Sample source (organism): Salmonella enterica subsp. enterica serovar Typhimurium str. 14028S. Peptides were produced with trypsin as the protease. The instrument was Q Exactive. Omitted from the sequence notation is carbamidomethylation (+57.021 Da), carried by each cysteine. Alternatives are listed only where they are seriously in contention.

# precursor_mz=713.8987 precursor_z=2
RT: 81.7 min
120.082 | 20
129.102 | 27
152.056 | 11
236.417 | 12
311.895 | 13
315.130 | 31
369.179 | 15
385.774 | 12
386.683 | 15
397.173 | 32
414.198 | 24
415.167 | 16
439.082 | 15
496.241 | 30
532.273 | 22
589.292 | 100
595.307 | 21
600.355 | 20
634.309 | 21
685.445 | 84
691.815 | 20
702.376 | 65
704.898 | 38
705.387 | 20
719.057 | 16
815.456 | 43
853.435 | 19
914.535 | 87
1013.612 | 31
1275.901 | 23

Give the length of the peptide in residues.
Length: 15 residues.

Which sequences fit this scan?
{"QGEVVVIIGPSGSGK": "99%"}

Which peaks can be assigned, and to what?
ion	m/z
y1-H2O	129.102
b3	315.130
b4-NH3	397.173
b4	414.198
b5-NH3	496.241
y6	532.273
y7	589.292
b6-NH3	595.307
y8	702.376
p-H2O(2+)	704.898
p-NH3(2+)	705.387
y9	815.456
y10	914.535
y11	1013.612

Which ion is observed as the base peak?
m/z 589.292 is assigned as y7, that is, the last 7 residues (GPSGSGK), charge 1+.

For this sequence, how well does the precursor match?
Calculation gives m/z 713.8986, hence an error of +0.1 ppm.

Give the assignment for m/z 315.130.
Identity of m/z 315.130: b3 - the first 3 residues (QGE), charge 1+.

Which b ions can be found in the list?
b3 and b4.